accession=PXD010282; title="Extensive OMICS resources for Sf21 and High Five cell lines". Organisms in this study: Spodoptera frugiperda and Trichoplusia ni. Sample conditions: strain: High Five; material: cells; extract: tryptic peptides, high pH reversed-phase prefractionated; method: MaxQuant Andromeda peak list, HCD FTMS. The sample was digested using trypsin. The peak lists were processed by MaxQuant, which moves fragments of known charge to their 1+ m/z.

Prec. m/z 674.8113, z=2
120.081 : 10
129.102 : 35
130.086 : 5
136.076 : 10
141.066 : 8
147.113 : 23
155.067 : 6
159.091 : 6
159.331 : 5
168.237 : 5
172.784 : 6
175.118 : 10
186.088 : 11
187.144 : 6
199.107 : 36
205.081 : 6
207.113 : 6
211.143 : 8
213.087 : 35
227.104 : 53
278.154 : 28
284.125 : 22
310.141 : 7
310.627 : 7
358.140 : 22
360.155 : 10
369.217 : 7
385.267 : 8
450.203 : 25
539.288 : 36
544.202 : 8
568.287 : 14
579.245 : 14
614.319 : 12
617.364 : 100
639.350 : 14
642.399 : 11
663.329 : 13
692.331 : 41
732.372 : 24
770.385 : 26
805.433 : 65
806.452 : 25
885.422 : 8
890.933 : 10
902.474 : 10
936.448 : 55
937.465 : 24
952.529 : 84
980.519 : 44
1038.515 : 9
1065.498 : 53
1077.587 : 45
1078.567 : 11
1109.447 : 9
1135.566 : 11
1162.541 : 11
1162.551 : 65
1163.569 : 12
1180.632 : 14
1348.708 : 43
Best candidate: ADPEMLLEGN[+0.9840]MK
Confidence: 0.98
Other candidates: none
Mass error: +2.2 ppm; Matched intensity: 30%; Source protein: Guanine nucleotide-binding protein-like 3 homolog (LOC113502427, A0A7E5WGH2); Residues: 515-526; Species: Trichoplusia ni
Annotated peaks:
120.081 : 10 <?>
129.102 : 35 <y1-H2O>
130.086 : 5 <y1-NH3>
136.076 : 10 <?>
141.066 : 8 <?>
147.113 : 23 <y1>
155.067 : 6 <?>
159.091 : 6 <?>
159.331 : 5 <?>
168.237 : 5 <?>
172.784 : 6 <?>
175.118 : 10 <?>
186.088 : 11 <?>
187.144 : 6 <?>
199.107 : 36 <?>
205.081 : 6 <?>
207.113 : 6 <?>
211.143 : 8 <?>
213.087 : 35 <?>
227.104 : 53 <?>
278.154 : 28 <y2>
284.125 : 22 <b3>
310.141 : 7 <?>
310.627 : 7 <?>
358.140 : 22 <?>
360.155 : 10 <?>
369.217 : 7 <?>
385.267 : 8 <?>
450.203 : 25 <y4>
539.288 : 36 <?>
544.202 : 8 <b5>
568.287 : 14 <?>
579.245 : 14 <y5>
614.319 : 12 <?>
617.364 : 100 <?>
639.350 : 14 <?>
642.399 : 11 <?>
663.329 : 13 <?>
692.331 : 41 <y6>
732.372 : 24 <?>
770.385 : 26 <b7>
805.433 : 65 <?>
806.452 : 25 <?>
885.422 : 8 <?>
890.933 : 10 <?>
902.474 : 10 <?>
936.448 : 55 <y8>
937.465 : 24 <?>
952.529 : 84 <?>
980.519 : 44 <?>
1038.515 : 9 <?>
1065.498 : 53 <y9>
1077.587 : 45 <?>
1078.567 : 11 <?>
1109.447 : 9 <?>
1135.566 : 11 <?>
1162.541 : 11 <?>
1162.551 : 65 <y10>
1163.569 : 12 <?>
1180.632 : 14 <?>
1348.708 : 43 <?>